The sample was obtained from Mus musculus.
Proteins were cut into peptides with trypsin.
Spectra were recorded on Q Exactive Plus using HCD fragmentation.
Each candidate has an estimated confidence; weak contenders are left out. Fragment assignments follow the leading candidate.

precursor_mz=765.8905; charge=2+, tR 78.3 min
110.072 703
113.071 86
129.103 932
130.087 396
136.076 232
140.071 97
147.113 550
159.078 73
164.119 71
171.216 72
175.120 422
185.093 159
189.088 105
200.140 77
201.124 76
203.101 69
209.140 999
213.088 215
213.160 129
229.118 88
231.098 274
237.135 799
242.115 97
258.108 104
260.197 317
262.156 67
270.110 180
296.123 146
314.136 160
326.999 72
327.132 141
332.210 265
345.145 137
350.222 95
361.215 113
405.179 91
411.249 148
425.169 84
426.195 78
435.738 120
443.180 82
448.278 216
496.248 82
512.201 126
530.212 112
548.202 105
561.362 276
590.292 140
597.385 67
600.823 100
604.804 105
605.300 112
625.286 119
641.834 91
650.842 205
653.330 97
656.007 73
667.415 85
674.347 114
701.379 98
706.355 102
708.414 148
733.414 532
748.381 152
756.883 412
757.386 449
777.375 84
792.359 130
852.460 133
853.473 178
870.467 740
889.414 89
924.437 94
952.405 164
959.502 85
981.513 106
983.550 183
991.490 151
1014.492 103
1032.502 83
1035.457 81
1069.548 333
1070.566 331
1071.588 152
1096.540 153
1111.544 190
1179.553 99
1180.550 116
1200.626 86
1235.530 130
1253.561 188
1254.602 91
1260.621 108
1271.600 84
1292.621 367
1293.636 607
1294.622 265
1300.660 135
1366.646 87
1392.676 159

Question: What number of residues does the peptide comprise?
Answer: It has 14 residues.

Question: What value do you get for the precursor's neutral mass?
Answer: By the relation M = (m/z − 1.00728) × 2, M is 1529.766 Da.

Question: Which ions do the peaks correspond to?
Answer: 147.113 y1 +K; 260.197 y2 +L; 448.278 y4 +ST; 561.362 y5 +I; 733.414 y7 +GD; 870.467 y8 +H; 435.738 y8++; 983.550 y9 +L; 650.842 y12++ +TES; 231.098 b2 +ET; 129.103 y1-H2O; 130.087 y1-NH3; 852.460 y8-H2O; 641.834 y12-H2O++; 213.088 b2-H2O; 314.136 b3-H2O; 443.180 b4-H2O; 530.212 b5-H2O; 952.405 b9-H2O; 1253.561 b12-H2O; 1366.646 b13-H2O; 203.101 a2; 756.883 precursor-H2O++; 110.072 immonium H; 757.386 precursor-H2O++ M+1

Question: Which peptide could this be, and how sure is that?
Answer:
- ETTESLHGDISTLK	0.99